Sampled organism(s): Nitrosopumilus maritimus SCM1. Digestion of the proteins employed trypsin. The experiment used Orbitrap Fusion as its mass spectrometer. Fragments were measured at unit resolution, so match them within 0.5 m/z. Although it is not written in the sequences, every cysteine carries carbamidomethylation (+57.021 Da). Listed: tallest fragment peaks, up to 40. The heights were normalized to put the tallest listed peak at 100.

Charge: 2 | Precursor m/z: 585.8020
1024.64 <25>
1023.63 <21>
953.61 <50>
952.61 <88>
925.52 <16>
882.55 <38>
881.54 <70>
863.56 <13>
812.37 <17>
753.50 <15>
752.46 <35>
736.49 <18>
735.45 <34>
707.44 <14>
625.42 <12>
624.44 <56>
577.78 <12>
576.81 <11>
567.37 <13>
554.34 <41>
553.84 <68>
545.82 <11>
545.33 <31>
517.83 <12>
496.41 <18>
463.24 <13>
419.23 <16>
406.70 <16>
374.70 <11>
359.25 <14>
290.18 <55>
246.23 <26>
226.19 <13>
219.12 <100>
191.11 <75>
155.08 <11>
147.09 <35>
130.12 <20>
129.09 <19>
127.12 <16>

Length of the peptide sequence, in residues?
Its length is 11 residues.

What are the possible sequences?
* M[Oxidation]AAEQGAHIVK, secure

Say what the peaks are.
y1-H2O	129.09
y1-NH3	130.12
y1	147.09
a2	191.11
b2	219.12
y2	246.23
b3	290.18
y3	359.25
b8^2+	406.70
b4	419.23
b9^2+	463.24
y4	496.41
y5	567.37
p-H2O^2+	576.81
y6	624.44
y6 isotope	625.42
y7-NH3	735.45
y7-NH3 isotope	736.49
y7	752.46
y7 isotope	753.50
b8	812.37
y8-H2O	863.56
y8	881.54
y8 isotope	882.55
b9	925.52
y9	952.61
y9 isotope	953.61
y10	1023.63
b10	1024.64

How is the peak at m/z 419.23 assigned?
m/z 419.23 is assigned as b4, that is, the first 4 residues (MAAE), charge 1+.